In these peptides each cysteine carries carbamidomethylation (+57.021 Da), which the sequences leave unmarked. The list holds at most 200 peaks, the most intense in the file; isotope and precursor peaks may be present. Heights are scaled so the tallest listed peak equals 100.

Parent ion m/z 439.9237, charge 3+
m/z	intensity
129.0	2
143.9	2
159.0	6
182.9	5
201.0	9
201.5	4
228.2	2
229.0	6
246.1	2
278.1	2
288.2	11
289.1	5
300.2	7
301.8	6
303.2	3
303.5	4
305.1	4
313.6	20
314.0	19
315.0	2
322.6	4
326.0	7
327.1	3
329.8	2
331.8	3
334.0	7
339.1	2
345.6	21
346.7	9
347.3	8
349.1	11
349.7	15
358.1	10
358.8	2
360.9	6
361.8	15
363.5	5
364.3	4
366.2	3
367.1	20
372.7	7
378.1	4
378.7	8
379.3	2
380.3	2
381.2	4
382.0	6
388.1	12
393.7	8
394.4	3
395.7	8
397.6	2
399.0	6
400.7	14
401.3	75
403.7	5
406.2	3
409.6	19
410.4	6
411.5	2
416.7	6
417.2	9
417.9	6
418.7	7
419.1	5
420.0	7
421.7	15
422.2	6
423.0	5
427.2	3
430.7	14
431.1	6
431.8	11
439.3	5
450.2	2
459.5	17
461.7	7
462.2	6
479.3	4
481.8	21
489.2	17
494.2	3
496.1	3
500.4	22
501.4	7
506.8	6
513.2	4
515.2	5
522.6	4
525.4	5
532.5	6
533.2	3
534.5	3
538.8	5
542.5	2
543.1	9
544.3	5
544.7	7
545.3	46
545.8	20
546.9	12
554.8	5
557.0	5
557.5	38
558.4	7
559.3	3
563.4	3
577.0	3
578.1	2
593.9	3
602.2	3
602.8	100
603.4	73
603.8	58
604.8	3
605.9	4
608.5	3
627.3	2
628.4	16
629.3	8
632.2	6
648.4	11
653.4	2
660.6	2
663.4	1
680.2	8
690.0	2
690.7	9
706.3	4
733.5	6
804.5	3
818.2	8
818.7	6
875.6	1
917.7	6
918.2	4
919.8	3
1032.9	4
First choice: IDKSVM[+15.9949]AGVIIR 0.99
Modifications: oxidation on M6 | Elemental formula: C57H104N16O17S | Precursor mass error: +0.5 ppm | Intensity explained: 33% | Bond coverage: 8 of 11 | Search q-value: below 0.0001 | From protein: ATP synthase subunit delta (atpH, P0ABA5) | Protein positions: 143-154 | Observed mass: 1316.749 Da
Marked peaks: 288.2 (y2) | 345.6 (b6²⁺) | 388.1 (y7²⁺) | 400.7 (b8-H2O²⁺) | 401.3 (y3) | 409.6 (b8²⁺) | 459.5 (b9²⁺) | 500.4 (y4) | 501.4 (y4 13C) | 545.3 (y10²⁺) | 557.5 (y5) | 558.4 (y5 13C) | 602.8 (y11²⁺) | 628.4 (y6) | 629.3 (y6 13C)

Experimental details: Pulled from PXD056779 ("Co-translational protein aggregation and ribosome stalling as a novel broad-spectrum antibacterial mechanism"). The origin of the sample is Escherichia coli. Sample conditions: material: cells. Peptides were produced with trypsin as the protease. Spectra from LTQ Orbitrap Elite. Low-resolution MS/MS; allow 0.5 m/z on fragment masses.